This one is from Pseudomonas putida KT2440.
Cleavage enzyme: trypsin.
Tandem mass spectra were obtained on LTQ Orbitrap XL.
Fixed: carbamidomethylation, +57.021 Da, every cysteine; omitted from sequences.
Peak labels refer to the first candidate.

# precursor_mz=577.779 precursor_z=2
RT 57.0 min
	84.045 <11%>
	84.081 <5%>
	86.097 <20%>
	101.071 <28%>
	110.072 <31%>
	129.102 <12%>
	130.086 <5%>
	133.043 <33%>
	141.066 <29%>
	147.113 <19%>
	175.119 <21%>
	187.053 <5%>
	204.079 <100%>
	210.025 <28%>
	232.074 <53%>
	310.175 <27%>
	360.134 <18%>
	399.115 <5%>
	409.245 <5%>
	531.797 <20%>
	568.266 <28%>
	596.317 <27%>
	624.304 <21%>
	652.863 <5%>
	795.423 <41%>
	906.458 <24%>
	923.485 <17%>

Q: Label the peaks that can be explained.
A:
147.113  y1
310.175  y2
409.245  y3
795.423  y7
923.485  y8
232.074  b2
360.134  b3
129.102  y1-H2O
130.086  y1-NH3
906.458  y8-NH3
133.043  a1
204.079  a2
84.045  imm(E-H2O)
84.081  imm(K-NH3)
101.071  imm(Q)

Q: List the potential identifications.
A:
  CAQGTVEVYK: very high, 99%

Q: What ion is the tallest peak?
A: m/z: 204.079 | Ion: a2 | Description: the first 2 residues (CA), charge 1+, minus CO

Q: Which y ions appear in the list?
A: y1, y2, y3, y7 and y8.

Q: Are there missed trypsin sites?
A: None.

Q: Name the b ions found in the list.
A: b2 and b3.